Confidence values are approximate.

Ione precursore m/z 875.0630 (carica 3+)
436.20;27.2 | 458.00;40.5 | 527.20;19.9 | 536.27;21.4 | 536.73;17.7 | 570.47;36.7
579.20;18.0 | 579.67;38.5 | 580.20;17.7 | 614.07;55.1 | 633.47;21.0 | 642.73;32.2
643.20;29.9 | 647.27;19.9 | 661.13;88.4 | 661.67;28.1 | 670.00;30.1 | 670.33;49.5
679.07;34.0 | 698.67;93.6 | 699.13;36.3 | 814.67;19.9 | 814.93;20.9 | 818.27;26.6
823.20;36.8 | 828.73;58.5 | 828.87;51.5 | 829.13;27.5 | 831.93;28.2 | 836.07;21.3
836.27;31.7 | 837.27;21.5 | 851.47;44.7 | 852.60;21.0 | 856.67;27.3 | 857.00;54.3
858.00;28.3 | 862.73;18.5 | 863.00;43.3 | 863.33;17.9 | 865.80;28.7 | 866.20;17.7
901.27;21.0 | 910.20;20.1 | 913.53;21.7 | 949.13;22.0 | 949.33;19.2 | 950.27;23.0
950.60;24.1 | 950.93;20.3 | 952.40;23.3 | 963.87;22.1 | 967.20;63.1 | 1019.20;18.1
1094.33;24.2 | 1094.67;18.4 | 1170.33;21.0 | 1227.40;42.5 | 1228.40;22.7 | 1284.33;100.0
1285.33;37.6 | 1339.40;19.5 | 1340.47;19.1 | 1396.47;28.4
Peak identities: 436.20: y4 | 458.00: b7 2+ | 614.07: y12 2+ | 642.73: y13 2+ | 643.20: b4 | 670.33: b11 2+ | 679.07: y6 | 698.67: b12 2+ | 823.20: y8 | 828.73: b14 2+ | 857.00: b15 2+ | 901.27: b16 2+ | 910.20: y9 | 950.27: y10-NH3 | 963.87: b18-H2O 2+ | 967.20: y10 | 1019.20: y21 2+ | 1094.33: b20 2+ | 1227.40: y12 | 1228.40: y12 isotope | 1284.33: y13 | 1285.33: y13 isotope | 1339.40: b11 | 1340.47: b11 isotope | 1396.47: b12
Call: (+304.21)-HGSGSGQSSSYGPYGSGSGWSSSR 0.90
Mods: a TMTpro tag on the N-terminus | Formula: C103[13C]7H160N32[15N]2O41 | Share of listed intensity explained: 48% | Bonds covered: 10 of 23 | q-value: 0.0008 | Source protein: Hornerin (HRNR, Q86YZ3) | Residues whose order the peaks leave open: H1-S3, S5-Q7, S8-Y11, P13-Y14, G17-S18, G19-W20, S21-R24

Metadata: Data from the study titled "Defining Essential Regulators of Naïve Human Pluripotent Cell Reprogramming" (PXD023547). Species: Homo sapiens. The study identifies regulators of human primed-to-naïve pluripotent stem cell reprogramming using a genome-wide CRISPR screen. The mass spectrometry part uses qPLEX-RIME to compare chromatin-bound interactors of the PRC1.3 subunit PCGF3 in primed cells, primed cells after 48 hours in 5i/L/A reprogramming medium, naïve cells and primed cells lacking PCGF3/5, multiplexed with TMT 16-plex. Sample details: material: pluripotent stem cell chromatin; extract: anti-PCGF3+5 chromatin immunoprecipitation (RIME). Digestion enzyme: trypsin. Acquisition: CID on Orbitrap Fusion Lumos. MS2 resolution: low (0.5 m/z tolerance).